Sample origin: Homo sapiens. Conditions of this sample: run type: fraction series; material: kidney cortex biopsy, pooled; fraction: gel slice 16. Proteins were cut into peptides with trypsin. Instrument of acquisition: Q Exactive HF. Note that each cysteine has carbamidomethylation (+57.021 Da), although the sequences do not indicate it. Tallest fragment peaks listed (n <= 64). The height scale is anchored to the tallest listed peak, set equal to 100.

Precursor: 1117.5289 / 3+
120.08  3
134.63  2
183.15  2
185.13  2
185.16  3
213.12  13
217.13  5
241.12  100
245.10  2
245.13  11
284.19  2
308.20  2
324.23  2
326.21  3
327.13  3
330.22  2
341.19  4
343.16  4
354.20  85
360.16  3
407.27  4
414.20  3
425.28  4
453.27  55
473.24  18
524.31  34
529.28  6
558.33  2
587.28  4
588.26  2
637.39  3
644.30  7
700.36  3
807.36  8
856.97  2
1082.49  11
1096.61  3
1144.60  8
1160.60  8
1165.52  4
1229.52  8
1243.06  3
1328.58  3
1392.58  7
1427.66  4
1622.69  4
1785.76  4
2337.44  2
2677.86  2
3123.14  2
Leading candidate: [Delta:H(2)C(2)]-VDIVAINDPFIDLNYMVYM[Oxidation]FQYDSTHGK 90%
Modifications: an acetaldehyde adduct on the N-terminus and oxidation on M19
Calculated mass: 3349.5675 Da
Mass error: -0.8 ppm
Intensity explained: 88%
Cleavages seen: 15 of 27
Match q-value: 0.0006
Species: Homo sapiens
Neutral mass: 3349.565 Da
Stretches of unproven order: V1-D2, N7-D8, P9-N14, M16-V17, F20-Q21, S24-T25, H26-K28
Fragment matches:
120.08  3 Imm-F
134.63  2 ?
183.15  2 ?
185.13  2 internal AI
185.16  3 ?
213.12  13 a2
217.13  5 internal PF-CO
241.12  100 b2
245.10  2 ?
245.13  11 internal PF
284.19  2 ?
308.20  2 ?
324.23  2 ?
326.21  3 a3
327.13  3 internal NDP
330.22  2 ?
341.19  4 y3
343.16  4 internal IND
354.20  85 b3
360.16  3 internal DPF
407.27  4 ?
414.20  3 internal AIND
425.28  4 a4
453.27  55 b4
473.24  18 internal DPFI
524.31  34 b5
529.28  6 y5
558.33  2 ?
587.28  4 ?
588.26  2 ?
637.39  3 b6
644.30  7 y6
700.36  3 internal PFIDLN
807.36  8 y7
856.97  2 ?
1082.49  11 y9
1096.61  3 ?
1144.60  8 ?
1160.60  8 ?
1165.52  4 y10-CH4SO
1229.52  8 y10
1243.06  3 y20++
1328.58  3 y11-CH4SO
1392.58  7 y11
1427.66  4 y12-CH4SO
1622.69  4 y13
1785.76  4 y14
2337.44  2 ?
2677.86  2 ?
3123.14  2 ?